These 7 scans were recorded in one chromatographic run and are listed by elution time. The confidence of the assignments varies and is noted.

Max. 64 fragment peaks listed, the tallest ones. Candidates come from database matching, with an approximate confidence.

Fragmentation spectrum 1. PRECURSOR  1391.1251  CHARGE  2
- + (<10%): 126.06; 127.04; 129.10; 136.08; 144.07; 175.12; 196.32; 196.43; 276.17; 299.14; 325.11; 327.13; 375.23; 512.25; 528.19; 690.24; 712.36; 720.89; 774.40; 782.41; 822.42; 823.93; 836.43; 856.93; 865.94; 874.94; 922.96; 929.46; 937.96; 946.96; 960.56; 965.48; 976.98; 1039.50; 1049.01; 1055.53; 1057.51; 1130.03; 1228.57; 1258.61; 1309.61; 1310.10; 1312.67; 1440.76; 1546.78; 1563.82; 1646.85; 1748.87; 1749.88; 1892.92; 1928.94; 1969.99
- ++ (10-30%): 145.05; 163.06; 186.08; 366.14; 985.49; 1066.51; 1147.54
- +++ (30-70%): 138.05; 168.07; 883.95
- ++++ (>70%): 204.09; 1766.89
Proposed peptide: YYKGSLSYLN[+1216.4229]VTR at M+1 0.90
PTMs: an N-glycan of composition HexNAc2Hex5 on N10
Theoretical neutral mass: 2779.2322 Da
Protein match: Cathepsin D (CTSD, P07339)
Identified fragments: 175.12 y1, 276.17 y2, 375.23 y3, 327.13 b2, 512.25 b4, 712.36 b6, 299.14 a2, 138.05 oxonium HexNAc fragment, 144.07 oxonium HexNAc fragment, 168.07 oxonium HexNAc-2H2O, 186.08 oxonium HexNAc-H2O, 204.09 oxonium HexNAc, 366.14 oxonium HexHexNAc, 528.19 oxonium Hex2HexNAc, 782.41 Y0²⁺, 883.95 Y1²⁺, 985.49 Y2²⁺, 1066.51 Y3²⁺, 1147.54 Y4²⁺, 1228.57 Y5²⁺, 1563.82 Y0, 1766.89 Y1, 1969.99 Y2, 136.08 Imm-Y

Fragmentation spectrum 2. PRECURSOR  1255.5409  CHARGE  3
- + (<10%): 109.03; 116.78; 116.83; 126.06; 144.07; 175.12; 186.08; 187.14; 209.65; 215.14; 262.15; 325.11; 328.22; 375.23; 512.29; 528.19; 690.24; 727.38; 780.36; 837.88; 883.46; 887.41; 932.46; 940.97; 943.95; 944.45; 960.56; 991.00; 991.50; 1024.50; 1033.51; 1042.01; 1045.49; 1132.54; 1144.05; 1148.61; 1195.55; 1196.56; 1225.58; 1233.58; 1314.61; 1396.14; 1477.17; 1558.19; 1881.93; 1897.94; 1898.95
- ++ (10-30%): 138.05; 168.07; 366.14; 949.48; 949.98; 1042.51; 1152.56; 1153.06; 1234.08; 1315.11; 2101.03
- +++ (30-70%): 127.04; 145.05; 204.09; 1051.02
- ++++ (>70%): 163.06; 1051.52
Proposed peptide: unknown

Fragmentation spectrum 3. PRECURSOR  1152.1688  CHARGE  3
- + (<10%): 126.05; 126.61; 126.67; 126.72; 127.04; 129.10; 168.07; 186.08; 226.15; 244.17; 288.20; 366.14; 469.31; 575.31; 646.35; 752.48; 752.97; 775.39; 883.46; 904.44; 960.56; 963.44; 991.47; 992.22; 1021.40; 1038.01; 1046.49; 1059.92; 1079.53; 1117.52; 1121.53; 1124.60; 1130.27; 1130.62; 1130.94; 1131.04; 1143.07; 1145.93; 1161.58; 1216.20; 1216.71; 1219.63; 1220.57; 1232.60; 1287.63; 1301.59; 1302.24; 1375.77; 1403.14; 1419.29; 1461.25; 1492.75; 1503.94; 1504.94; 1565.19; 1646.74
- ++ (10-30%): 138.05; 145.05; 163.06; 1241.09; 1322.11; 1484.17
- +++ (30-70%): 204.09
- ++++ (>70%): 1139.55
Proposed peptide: no confident match

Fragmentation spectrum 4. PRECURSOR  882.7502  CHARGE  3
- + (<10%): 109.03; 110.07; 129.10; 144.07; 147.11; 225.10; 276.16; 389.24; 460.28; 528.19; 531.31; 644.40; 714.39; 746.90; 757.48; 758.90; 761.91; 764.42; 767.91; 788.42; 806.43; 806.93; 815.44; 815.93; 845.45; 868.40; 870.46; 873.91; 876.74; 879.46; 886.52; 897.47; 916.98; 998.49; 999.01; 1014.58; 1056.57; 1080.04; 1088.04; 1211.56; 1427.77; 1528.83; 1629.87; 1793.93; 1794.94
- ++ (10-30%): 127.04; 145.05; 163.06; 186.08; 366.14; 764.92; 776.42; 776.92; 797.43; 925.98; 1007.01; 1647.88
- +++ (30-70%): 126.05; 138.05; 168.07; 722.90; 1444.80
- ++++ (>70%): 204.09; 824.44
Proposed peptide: N[+1200.4280]STKQEILAALEK at M+1 0.90
PTMs: an N-glycan of composition HexNAc2Hex4Fuc1 on N1
Theoretical neutral mass: 2644.2213 Da
Protein match: Prosaposin (PSAP, P07602)
Identified fragments: 147.11 y1, 276.16 y2, 389.24 y3, 460.28 y4, 531.31 y5, 644.40 y6, 757.48 y7, 886.52 y8, 1014.58 y9, 1056.57 b10, 129.10 y1-H2O, 897.47 b8-NH3, 138.05 oxonium HexNAc fragment, 144.07 oxonium HexNAc fragment, 168.07 oxonium HexNAc-2H2O, 186.08 oxonium HexNAc-H2O, 204.09 oxonium HexNAc, 366.14 oxonium HexHexNAc, 528.19 oxonium Hex2HexNAc, 722.90 Y0²⁺, 824.44 Y1²⁺, 925.98 Y2²⁺, 999.01 Y2+Fuc²⁺, 1007.01 Y3²⁺, 1088.04 Y4²⁺, 1444.80 Y0, 1647.88 Y1, 1793.93 Y1+Fuc, 1794.94 Y1+Fuc 13C

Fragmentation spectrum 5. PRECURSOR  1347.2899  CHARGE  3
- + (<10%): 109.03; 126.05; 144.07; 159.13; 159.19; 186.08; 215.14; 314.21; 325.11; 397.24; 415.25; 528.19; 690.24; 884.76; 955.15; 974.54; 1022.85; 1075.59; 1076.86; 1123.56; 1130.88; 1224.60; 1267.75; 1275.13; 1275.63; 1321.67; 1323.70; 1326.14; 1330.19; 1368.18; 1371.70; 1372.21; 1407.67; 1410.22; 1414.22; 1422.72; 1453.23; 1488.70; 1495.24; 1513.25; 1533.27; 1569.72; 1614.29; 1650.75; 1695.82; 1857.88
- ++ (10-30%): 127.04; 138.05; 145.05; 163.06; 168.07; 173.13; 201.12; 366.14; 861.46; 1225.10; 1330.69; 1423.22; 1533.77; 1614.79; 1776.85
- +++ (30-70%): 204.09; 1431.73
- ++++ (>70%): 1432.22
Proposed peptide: TVLTPATNHMGN[+1378.4757]VTFTIPANREFK at M+2 0.90
PTMs: an N-glycan of composition HexNAc2Hex6 on N12
Theoretical neutral mass: 4036.8345 Da
Protein match: Complement C3 (C3, P01024)
Identified fragments: 861.46 y7, 974.54 y8, 1075.59 y9, 1323.70 y11, 201.12 b2, 314.21 b3, 415.25 b4, 1123.56 b11, 397.24 b4-H2O, 173.13 a2, 138.05 oxonium HexNAc fragment, 144.07 oxonium HexNAc fragment, 168.07 oxonium HexNAc-2H2O, 186.08 oxonium HexNAc-H2O, 204.09 oxonium HexNAc, 366.14 oxonium HexHexNAc, 528.19 oxonium Hex2HexNAc, 1330.19 Y0²⁺, 1431.73 Y1²⁺, 1533.27 Y2²⁺, 1614.29 Y3²⁺, 215.14 internal LT, 1330.69 Y0²⁺ 13C, 1432.22 Y1²⁺ 13C, 1533.77 Y2²⁺ 13C, 1614.79 Y3²⁺ 13C

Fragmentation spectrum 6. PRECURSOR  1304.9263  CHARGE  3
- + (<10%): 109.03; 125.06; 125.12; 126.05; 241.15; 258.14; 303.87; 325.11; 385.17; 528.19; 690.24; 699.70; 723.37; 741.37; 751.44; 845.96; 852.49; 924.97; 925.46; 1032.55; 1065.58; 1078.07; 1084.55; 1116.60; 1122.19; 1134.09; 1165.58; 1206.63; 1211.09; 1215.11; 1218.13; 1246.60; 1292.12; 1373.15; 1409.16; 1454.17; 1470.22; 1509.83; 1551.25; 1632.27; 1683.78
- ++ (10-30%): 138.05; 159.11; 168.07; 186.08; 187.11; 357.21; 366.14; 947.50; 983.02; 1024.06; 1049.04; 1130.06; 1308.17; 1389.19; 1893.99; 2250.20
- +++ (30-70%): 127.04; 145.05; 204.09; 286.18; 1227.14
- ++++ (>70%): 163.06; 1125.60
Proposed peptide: SVVAPATDGGLN[+1864.6342]LTSTFLRK at M+1 0.90
PTMs: an N-glycan of composition HexNAc2Hex9 on N12
Theoretical neutral mass: 3910.7451 Da
Protein match: Prostaglandin-H2 D-isomerase (PTGDS, P41222)
Identified fragments: 751.44 y6, 852.49 y7, 845.96 y16²⁺, 187.11 b2, 286.18 b3, 357.21 b4, 741.37 b8, 723.37 b8-H2O, 159.11 a2, 138.05 oxonium HexNAc fragment, 168.07 oxonium HexNAc-2H2O, 186.08 oxonium HexNAc-H2O, 204.09 oxonium HexNAc, 366.14 oxonium HexHexNAc, 528.19 oxonium Hex2HexNAc, 1024.06 Y0²⁺, 1125.60 Y1²⁺, 1227.14 Y2²⁺, 1308.17 Y3²⁺, 1389.19 Y4²⁺, 1470.22 Y5²⁺, 2250.20 Y1, 385.17 internal PATD

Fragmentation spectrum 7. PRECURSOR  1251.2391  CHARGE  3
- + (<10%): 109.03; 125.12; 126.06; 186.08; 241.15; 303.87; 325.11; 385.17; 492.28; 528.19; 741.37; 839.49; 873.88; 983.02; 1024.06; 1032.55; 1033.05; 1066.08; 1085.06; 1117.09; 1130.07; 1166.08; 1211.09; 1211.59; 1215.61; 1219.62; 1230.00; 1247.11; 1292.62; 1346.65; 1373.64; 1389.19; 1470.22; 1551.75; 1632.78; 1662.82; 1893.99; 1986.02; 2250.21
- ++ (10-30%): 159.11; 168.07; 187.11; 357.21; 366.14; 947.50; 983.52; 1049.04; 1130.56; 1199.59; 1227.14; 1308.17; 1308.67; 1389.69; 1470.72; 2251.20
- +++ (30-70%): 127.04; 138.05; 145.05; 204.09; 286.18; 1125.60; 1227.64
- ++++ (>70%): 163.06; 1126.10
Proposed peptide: SVVAPATDGGLN[+1702.5813]LTSTFLRK at M+2 0.90
PTMs: an N-glycan of composition HexNAc2Hex8 on N12
Theoretical neutral mass: 3748.6923 Da
Protein match: Prostaglandin-H2 D-isomerase (PTGDS, P41222)
Identified fragments: 187.11 b2, 286.18 b3, 357.21 b4, 741.37 b8, 159.11 a2, 138.05 oxonium HexNAc fragment, 168.07 oxonium HexNAc-2H2O, 186.08 oxonium HexNAc-H2O, 204.09 oxonium HexNAc, 366.14 oxonium HexHexNAc, 528.19 oxonium Hex2HexNAc, 1024.06 Y0²⁺, 1125.60 Y1²⁺, 1227.14 Y2²⁺, 1308.17 Y3²⁺, 1389.19 Y4²⁺, 1470.22 Y5²⁺, 2250.21 Y1, 385.17 internal PATD, 1126.10 Y1²⁺ 13C, 1227.64 Y2²⁺ 13C, 1308.67 Y3²⁺ 13C, 1389.69 Y4²⁺ 13C, 1470.72 Y5²⁺ 13C, 2251.20 Y1 13C

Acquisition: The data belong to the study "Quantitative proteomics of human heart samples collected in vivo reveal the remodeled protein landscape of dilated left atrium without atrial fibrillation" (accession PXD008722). The sample comes from Homo sapiens. Sample conditions: material: right atrium biopsy; clinical group: mitral valve regurgitation; fraction: 5. Enzyme used for proteolysis: trypsin. Spectra from Q Exactive, fragmentation method HCD.